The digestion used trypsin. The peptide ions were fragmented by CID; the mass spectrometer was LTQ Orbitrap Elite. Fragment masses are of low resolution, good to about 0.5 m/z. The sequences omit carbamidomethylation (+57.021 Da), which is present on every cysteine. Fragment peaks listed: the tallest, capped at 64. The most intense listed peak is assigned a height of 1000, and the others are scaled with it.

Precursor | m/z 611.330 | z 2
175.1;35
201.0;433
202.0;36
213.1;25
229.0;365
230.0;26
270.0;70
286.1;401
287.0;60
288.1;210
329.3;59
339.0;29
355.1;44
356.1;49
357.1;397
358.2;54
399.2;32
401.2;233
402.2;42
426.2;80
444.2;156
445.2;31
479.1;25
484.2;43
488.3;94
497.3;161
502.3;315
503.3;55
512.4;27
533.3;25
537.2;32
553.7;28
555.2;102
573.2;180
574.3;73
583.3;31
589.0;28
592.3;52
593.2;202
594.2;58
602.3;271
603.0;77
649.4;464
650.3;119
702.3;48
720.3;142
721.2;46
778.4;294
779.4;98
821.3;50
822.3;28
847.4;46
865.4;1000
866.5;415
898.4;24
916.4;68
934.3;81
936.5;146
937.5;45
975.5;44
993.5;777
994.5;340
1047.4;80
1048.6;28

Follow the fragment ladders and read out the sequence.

At charge 2+, a precursor m/z of 611.330 gives a neutral mass of 1220.645 Da.

The y-ion series, read from the C-terminus, with a start of 19.018 (water plus a proton):
y1 175.1: +156.1 = R
y2 288.1: +113.0 = L/I
y3 401.2: +113.1 = L/I
y4 502.3: +101.1 = T
y5 649.4: +147.1 = F
y6 778.4: +129.0 = E
y7 865.4: +87.0 = S
y8 936.5: +71.1 = A
y9 993.5: +57.0 = G
Interval from the last y ion to the full peptide (MH+): 228.2 = a mass that would fit D + L/I, or E + V, or M + P, or N + N

b ladder as read from the N-terminus, with a proton (1.007) as the base:
b2 229.0: +228.0 = a mass that would fit D + L/I, or E + V, or M + P, or N + N
b3 286.1: +57.1 = G
b4 357.1: +71.0 = A
b5 444.2: +87.1 = S
b6 573.2: +129.0 = E
b7 720.3: +147.1 = F
b8 821.3: +101.0 = T
b9 934.3: +113.0 = L/I
b10 1047.4: +113.1 = L/I
Beyond the last b ion, up to the whole peptide (MH+, less water): 156.2 = R

From these steps alone: <228.0>GASEFTLLR. L is written for L/I.

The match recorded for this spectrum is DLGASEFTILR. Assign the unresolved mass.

DL weighs 228.111, for the gap of 228.0.
The whole peptide comes to 1220.640 Da, against 1220.645 measured.

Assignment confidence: confident
Assigned peaks:
  175.1 y1
  201.0 a2
  229.0 b2
  286.1 b3
  288.1 y2
  339.0 b4-H2O
  357.1 b4
  358.2 b4 isotope
  401.2 y3
  402.2 y3 isotope
  426.2 b5-H2O
  444.2 b5
  445.2 b5 isotope
  484.2 y4-H2O
  488.3 y9-H2O++
  497.3 y9++
  502.3 y4
  503.3 y4 isotope
  553.7 y10++
  555.2 b6-H2O
  573.2 b6
  574.3 b6 isotope
  602.3 precursor-H2O++
  649.4 y5
  650.3 y5 isotope
  702.3 b7-H2O
  720.3 b7
  721.2 b7 isotope
  778.4 y6
  779.4 y6 isotope
  821.3 b8
  822.3 b8 isotope
  847.4 y7-H2O
  865.4 y7
  866.5 y7 isotope
  916.4 b9-H2O
  934.3 b9
  936.5 y8
  937.5 y8 isotope
  975.5 y9-H2O
  993.5 y9
  994.5 y9 isotope
  1047.4 b10
  1048.6 b10 isotope